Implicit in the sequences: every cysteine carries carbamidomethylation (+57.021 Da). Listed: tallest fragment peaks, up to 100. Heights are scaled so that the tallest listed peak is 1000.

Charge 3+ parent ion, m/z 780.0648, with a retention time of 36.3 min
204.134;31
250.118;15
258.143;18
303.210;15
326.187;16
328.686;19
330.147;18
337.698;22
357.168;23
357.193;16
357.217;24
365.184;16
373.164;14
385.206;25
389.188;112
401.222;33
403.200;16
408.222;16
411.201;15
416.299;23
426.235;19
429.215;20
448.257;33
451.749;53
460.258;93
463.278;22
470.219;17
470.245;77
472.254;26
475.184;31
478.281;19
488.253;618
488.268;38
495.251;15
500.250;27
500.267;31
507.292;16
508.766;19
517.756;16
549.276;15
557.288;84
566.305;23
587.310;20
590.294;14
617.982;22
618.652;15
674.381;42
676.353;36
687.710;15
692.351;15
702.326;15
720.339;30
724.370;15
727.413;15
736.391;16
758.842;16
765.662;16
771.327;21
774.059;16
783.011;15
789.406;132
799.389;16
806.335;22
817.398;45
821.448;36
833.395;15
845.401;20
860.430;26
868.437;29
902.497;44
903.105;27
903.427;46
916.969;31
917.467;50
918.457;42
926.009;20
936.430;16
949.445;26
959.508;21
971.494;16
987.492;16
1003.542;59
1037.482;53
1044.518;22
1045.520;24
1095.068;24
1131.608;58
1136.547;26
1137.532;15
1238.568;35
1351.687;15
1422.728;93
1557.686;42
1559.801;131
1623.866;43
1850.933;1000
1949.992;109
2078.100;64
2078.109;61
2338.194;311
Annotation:
mz,ion
258.143,EK internal
303.210,y2
328.686,y5-H2O^2+
330.147,PMT internal
337.698,y5^2+
357.217,EKV internal
389.188,b3
403.200,MTVA internal
416.299,y3
429.215,VPMT internal
451.749,y7^2+
460.258,a4
470.245,b4-H2O
488.253,b4
557.288,y9-H2O^2+
566.305,y9^2+
674.381,y5
676.353,y11^2+
774.059,precursor-H2O^3+
789.406,y6
799.389,b7-H2O
817.398,b7
868.437,y15-H2O^2+
902.497,y7
916.969,y16-H2O^2+
917.467,y16-NH3^2+
959.508,a9
987.492,b9
1003.542,y8
1044.518,b10
1045.520,b10 iso1
1095.068,y19-H2O^2+
1131.608,y9
1351.687,y11
1422.728,y12
1850.933,y16
1949.992,y17
2078.100,y18
2338.194,precursor
Possible identities: {"MEKVPMTVAGYQTLDEELKR": "99%"}
PTMs: none
Elemental formula: C101H168N26O33S2
Bond coverage: 14 of 19
Protein match: Transcription elongation factor GreA (greA, B8H1V7)
Observed mass: 2337.173 Da

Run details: Sample from Caulobacter vibrioides NA1000. Experimental condition: strain: NA1000; material: whole cells. The sample was digested using trypsin. These spectra were measured on timsTOF Pro.